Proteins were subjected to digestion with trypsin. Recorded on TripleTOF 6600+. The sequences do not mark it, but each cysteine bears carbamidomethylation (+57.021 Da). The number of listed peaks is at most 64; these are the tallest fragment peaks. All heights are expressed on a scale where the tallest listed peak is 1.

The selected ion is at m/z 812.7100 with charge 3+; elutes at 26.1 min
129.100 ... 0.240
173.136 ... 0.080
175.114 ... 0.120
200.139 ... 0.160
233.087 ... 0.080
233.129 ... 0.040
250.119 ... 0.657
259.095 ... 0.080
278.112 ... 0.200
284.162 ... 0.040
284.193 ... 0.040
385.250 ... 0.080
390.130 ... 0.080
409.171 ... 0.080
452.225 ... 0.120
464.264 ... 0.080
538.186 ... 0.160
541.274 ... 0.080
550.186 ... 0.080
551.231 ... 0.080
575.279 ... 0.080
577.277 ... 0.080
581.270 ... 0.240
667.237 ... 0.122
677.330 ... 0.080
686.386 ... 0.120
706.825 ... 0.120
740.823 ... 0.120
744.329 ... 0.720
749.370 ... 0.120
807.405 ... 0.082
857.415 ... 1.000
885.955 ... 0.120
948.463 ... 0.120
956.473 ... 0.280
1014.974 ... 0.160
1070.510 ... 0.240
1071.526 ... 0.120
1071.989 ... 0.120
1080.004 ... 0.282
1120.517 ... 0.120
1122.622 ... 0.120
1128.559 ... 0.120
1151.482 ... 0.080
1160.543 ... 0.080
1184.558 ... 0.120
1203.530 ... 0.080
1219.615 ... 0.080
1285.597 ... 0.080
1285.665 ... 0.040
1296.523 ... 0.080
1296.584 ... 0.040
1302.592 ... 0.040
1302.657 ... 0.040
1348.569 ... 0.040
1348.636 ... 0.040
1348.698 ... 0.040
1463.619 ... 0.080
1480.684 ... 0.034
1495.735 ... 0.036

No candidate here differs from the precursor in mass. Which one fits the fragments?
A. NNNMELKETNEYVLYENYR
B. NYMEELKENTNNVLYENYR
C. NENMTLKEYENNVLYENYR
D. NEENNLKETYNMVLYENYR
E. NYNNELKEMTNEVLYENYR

Candidate B. A count of matched b and y ions gives 6 for A, 13 for B, 8 for C, 6 for D and 8 for E.

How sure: 99%
Interpreted peaks: y3 = 452.225, y4 = 581.270, y5 = 744.329, y6 = 857.415, y7 = 956.473, y8 = 1070.510, y9 = 1184.558, y10 = 1285.597, y17(2+) = 1080.004, b2 = 278.112, b5 = 667.237, b9 = 1151.482, b12(2+) = 740.823, b11-H2O = 1348.569, b12-NH3 = 1463.619, a2 = 250.119, internal-MEE = 390.130